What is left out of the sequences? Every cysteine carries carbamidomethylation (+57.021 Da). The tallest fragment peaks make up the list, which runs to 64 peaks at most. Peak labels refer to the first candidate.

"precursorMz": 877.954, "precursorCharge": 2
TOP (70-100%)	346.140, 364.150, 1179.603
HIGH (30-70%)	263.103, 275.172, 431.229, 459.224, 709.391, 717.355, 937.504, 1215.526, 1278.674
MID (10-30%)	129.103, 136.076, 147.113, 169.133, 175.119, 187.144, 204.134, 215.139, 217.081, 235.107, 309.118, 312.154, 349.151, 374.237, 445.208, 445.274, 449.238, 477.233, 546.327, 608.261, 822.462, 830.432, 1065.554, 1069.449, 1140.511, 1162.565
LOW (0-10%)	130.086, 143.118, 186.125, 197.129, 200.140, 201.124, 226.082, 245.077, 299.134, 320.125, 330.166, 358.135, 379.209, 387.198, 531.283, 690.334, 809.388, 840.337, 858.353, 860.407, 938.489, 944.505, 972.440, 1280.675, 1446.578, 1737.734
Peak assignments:
y1 147.113
y2 204.134
y3 275.172
y4 374.237
y5 445.274
y6 546.327
y7 709.391
y8 822.462
y9 937.504
y10 1065.554
y11 1179.603
y12 1278.674
b2 263.103
b3 364.150
b4 477.233
b6 690.334
y1-H2O 129.103
y1-NH3 130.086
y2-H2O 186.125
y11-NH3 1162.565
b3-H2O 346.140
b4-H2O 459.224
a2 235.107
a4 449.238
int. TI-CO 187.144
int. TI-H2O 197.129
int. TI 215.139
int. DT 217.081
int. DTI-H2O 312.154
int. DTI 330.166
int. NQD 358.135
imm. Y 136.076
Top candidate: FDTIVNQDIYTAVAGK
Match confidence: 99%
Runners-up: n/a
Molecular formula: C79H123N19O26
Calculated mass: 1753.8887 Da
Intensity explained: 70%
Cleavages seen: 14 of 15
Protein: Elongation factor 1-gamma (BJF96_g5925, A0A2J8CL00)
Location: 189-204
Organism: Verticillium dahliae
Cleavage: one end was not made by the enzyme

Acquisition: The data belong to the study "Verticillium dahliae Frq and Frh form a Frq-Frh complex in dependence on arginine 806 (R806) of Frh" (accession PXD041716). The sample originates from Verticillium dahliae JR2. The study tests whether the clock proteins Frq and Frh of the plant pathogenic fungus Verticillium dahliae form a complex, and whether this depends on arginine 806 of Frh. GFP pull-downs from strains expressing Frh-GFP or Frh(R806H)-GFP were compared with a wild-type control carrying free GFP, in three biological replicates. Conditions of this sample: strain: JR2; material: mycelium; medium: simulated xylem medium; time: 2 days; extract: GFP pull-down eluate. enzyme=trypsin. Mass spectrometer used: Q Exactive HF. Fragments with a clear isotope pattern were recalculated as singly charged ions.